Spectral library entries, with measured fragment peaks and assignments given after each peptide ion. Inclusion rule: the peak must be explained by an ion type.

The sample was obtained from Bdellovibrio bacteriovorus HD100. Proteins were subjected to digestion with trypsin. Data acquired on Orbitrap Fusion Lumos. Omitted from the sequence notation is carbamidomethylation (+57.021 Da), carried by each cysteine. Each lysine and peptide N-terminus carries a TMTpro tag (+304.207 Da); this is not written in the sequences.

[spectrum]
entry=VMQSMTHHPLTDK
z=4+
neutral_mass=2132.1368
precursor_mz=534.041
# M/Z abundance assignment
404.2827 100 b1
877.5304 53 y5
667.3942 41 y3
451.3201 39 y1
566.3464 32 y2
110.0711 32 Imm-H
376.2879 22 a1
305.2136 20 intact tag
663.3829 17 b3
750.4136 15 b4
376.1724 15 internal THH
735.8889 10 y10 2+
498.7930 10 y6-H2O 2+
780.4800 10 y4
507.7996 9 y6 2+
275.1247 8 internal HH
628.8154 8 b8 2+
982.5013 8 b6
239.1137 7 internal TH
732.4022 6 b4-H2O
859.5239 6 y5-H2O
457.1866 6 internal SMTH
235.1188 5 internal HP
358.1622 5 internal THH-H2O
370.1543 5 internal MTH
1014.5934 4 y6
1119.5641 4 b7
247.1301 4 internal HH-CO
211.1439 4 internal PL
626.8526 4 y8 2+
964.4905 4 b6-H2O
620.3033 3 b8-NH3 2+
1102.5441 3 b7-NH3
881.4535 3 b5
996.5759 2 y6-H2O
Assignment confidence: firm, 99%

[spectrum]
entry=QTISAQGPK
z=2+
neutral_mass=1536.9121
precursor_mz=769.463
# M/Z abundance assignment
605.3938 100 y3
548.3733 72 y2
534.3204 66 b2
933.5317 62 b6
433.2728 57 b1
891.5193 56 y6
647.4037 55 b3
734.4355 54 b4
805.4734 43 b5
804.4878 32 y5
990.5529 32 b7
1105.6520 27 y8
733.4524 26 y4
716.4252 25 b4-H2O
760.9518 22 parent-NH3 2+
305.2140 18 intact tag
405.2783 17 a1
1004.6051 15 y7
787.4602 15 b5-H2O
760.4563 14 parent-H2O 2+
619.4074 14 a3
451.3206 13 y1
905.5387 13 a6
629.3923 12 b3-H2O
715.4443 9 y4-H2O
777.4767 9 a5
506.3241 8 a2
516.3114 8 b2-H2O
Assignment confidence: firm, 99%

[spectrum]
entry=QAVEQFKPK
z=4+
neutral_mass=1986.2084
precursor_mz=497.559
# M/Z abundance assignment
504.3094 100 b2
548.3719 89 y2
433.2726 49 b1
603.3776 47 b3
305.2137 35 intact tag
451.3194 32 y1
732.4191 25 b4
490.8404 19 y3 2+
274.6895 19 y2 2+
120.0804 17 Imm-F
564.3733 15 y4 2+
860.4776 14 b5
580.3773 10 internal FK
692.9232 9 y6 2+
240.0970 9 internal EQ-H2O
628.4033 8 y5 2+
476.3141 8 a2
575.3832 6 a3
837.4751 5 internal EQFK
619.8896 5 y5-NH3 2+
258.1075 5 internal EQ
708.4368 4 internal QFK
720.4294 3 b7 2+
832.4799 2 a5
704.4243 2 a4
Assignment confidence: firm, 99%

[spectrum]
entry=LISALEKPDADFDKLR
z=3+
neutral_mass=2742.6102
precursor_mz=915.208
# M/Z abundance assignment
418.2968 100 b1
1380.7412 98 y9
720.5028 98 y3
1168.6604 85 y7
982.5964 66 y5
909.5363 63 parent-NH3 3+
682.4429 60 b7 2+
531.3817 47 b2
305.2130 45 intact tag
491.8030 42 y5 2+
584.8340 38 y7 2+
1163.6646 34 y15 2+
931.5792 33 b6
788.4796 31 b9 2+
689.4503 28 b4
390.3023 25 a1
802.5333 19 b5
360.7563 18 y3 2+
618.4113 18 b3
1107.1279 18 y14 2+
1063.6029 15 y13 2+
671.4405 13 b4-H2O
1012.5660 12 b13 2+
1028.0958 10 y12 2+
288.2016 10 y2
817.5132 9 y4-H2O
Assignment confidence: firm, 99%